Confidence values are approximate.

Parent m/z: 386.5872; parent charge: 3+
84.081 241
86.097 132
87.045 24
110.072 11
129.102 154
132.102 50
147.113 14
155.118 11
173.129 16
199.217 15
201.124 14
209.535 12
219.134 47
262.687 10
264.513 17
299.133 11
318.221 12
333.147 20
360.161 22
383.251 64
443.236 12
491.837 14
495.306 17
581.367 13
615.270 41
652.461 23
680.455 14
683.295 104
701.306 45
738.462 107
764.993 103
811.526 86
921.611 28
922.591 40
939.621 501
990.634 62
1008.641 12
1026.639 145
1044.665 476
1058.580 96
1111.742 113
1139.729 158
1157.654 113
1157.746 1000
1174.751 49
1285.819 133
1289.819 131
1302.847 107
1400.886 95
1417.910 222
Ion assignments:
* 132.102 = y1
* 219.134 = y2
* 811.526 = b6
* 939.621 = b7
* 201.124 = y2-H2O
* 921.611 = b7-H2O
* 922.591 = b7-NH3
* 1008.641 = b8-H2O
* 1157.746 = p
* 84.081 = imm K-NH3
* 86.097 = imm L/I
Assignment: RREKIKKSL (good); or KARVLRSKSL (speculative)
Another sequence also explains some of the peaks.
Modified residues: none | Formula: C50H96N18O13 | Error: -0.6 ppm | Matched intensity: 43% | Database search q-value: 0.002 | Protein: Caveolae-associated protein 2 (CAVIN2, O95810) | Protein positions: 267-275 | Species: Homo sapiens | Observed mass: 1156.740 Da

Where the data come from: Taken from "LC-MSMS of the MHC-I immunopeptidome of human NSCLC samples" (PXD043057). Derived from Homo sapiens. Experimental condition: material: lung tumor tissue; clinical group: non-small cell lung carcinoma; extract: MHC class I immunoprecipitation (W6/32), eluted peptides. Note that the peptides were measured with no protease digestion. The experiment used orbitrap as its mass spectrometer.